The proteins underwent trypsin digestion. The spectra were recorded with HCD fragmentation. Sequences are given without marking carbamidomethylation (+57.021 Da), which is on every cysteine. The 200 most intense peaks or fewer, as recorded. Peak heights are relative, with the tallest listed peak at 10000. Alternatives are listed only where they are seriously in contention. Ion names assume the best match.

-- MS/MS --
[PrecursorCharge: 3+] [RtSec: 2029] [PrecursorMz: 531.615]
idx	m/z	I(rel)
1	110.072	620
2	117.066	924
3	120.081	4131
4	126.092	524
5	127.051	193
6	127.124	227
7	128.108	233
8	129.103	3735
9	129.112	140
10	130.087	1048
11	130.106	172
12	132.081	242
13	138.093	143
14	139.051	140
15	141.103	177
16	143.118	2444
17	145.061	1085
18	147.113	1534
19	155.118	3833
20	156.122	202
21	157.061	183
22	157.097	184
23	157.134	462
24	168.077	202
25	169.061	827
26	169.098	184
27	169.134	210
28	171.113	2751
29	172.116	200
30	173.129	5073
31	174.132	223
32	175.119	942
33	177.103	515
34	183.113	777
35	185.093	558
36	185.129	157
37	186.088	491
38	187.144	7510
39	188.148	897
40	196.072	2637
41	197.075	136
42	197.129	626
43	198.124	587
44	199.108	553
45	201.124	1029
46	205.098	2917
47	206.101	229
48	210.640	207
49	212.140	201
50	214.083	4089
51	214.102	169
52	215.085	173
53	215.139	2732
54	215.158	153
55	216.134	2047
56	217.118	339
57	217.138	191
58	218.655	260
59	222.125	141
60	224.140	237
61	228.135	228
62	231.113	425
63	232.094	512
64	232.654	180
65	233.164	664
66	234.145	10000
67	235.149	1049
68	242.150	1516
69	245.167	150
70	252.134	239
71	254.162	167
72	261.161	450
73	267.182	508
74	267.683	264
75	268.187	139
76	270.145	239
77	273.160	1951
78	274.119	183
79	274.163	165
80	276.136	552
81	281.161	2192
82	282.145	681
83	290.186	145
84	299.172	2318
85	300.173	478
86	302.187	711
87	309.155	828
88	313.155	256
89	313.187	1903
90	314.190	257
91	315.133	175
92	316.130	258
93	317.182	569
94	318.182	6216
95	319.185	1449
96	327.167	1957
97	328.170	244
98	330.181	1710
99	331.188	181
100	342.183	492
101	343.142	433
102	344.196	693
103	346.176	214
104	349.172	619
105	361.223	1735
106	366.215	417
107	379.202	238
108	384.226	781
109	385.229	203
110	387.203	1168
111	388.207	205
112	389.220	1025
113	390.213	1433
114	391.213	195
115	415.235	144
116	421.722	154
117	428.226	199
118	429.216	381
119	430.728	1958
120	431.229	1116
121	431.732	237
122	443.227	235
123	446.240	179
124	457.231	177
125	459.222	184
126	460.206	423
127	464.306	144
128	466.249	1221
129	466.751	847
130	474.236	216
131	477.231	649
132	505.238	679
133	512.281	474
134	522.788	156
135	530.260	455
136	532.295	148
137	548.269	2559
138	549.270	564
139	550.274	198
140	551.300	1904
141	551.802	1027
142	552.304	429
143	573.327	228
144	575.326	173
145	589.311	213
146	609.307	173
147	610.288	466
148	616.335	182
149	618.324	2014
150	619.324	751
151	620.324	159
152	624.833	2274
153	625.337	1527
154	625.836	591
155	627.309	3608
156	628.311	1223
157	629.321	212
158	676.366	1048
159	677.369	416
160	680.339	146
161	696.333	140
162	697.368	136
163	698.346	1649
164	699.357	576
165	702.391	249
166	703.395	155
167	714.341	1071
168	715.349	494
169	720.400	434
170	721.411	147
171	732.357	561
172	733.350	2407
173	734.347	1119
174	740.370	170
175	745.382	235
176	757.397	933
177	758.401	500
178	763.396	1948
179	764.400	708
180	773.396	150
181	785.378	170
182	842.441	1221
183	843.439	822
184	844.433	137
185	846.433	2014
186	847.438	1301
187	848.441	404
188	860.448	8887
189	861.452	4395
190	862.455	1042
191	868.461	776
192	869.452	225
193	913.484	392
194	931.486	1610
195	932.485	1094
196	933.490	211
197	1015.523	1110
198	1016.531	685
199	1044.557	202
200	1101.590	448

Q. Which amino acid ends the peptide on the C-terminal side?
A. Lysine, i.e. K.

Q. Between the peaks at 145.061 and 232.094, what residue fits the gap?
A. Delta = 87.033; match: serine (S) (residue mass 87.032).

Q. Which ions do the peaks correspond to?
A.
m/z 117.066: a2
m/z 120.081: immonium F
m/z 127.051: b2-H2O
m/z 129.103: y1-H2O
m/z 130.087: y1-NH3
m/z 130.106: y1-H2O isotope
m/z 145.061: b2
m/z 147.113: y1
m/z 214.083: b3-H2O
m/z 215.085: b3-H2O isotope
m/z 216.134: y2-H2O
m/z 217.118: y2-NH3
m/z 217.138: y2-H2O isotope
m/z 232.094: b3
m/z 234.145: y2
m/z 235.149: y2 isotope
m/z 242.150: int. GLA
m/z 313.187: int. PSK
m/z 314.190: int. PSK isotope
m/z 315.133: int. AQD
m/z 318.182: int. IFG
m/z 319.185: int. IFG isotope
m/z 327.167: b4-H2O
m/z 328.170: b4-H2O isotope
m/z 349.172: y3
m/z 384.226: int. APSK
m/z 385.229: int. APSK isotope
m/z 389.220: int. FGLA
m/z 421.722: y8-H2O++
m/z 430.728: y8++
m/z 431.229: y8++ isotope
m/z 431.732: y8++ 2nd isotope
m/z 443.227: int. KAQD
m/z 459.222: y4-H2O
m/z 460.206: y4-NH3
m/z 466.249: y9++
m/z 466.751: y9++ isotope
m/z 474.236: b5-H2O
m/z 477.231: y4
m/z 512.281: int. PSKAQ
m/z 522.788: y10++
m/z 548.269: y5
m/z 549.270: y5 isotope
m/z 550.274: y5 2nd isotope
m/z 551.300: y11++
m/z 551.802: y11++ isotope
m/z 552.304: y11++ 2nd isotope
m/z 624.833: y12++
m/z 625.337: y12++ isotope
m/z 625.836: y12++ 2nd isotope
m/z 627.309: int. PSKAQD
m/z 628.311: int. PSKAQD isotope
m/z 676.366: y6
m/z 677.369: y6 isotope
m/z 745.382: y7-H2O
m/z 763.396: y7
m/z 764.400: y7 isotope
m/z 842.441: y8-H2O
m/z 843.439: y8-H2O isotope
m/z 860.448: y8
m/z 861.452: y8 isotope
m/z 862.455: y8 2nd isotope
m/z 913.484: y9-H2O
m/z 931.486: y9
m/z 932.485: y9 isotope
m/z 933.490: y9 2nd isotope
m/z 1101.590: y11

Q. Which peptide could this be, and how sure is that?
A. GSSIFGLAPSKAQDSK
Assignment confidence: almost certain, 99%

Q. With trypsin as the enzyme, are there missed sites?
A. After K11; 1 in total.

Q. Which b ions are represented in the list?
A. b2 and b3.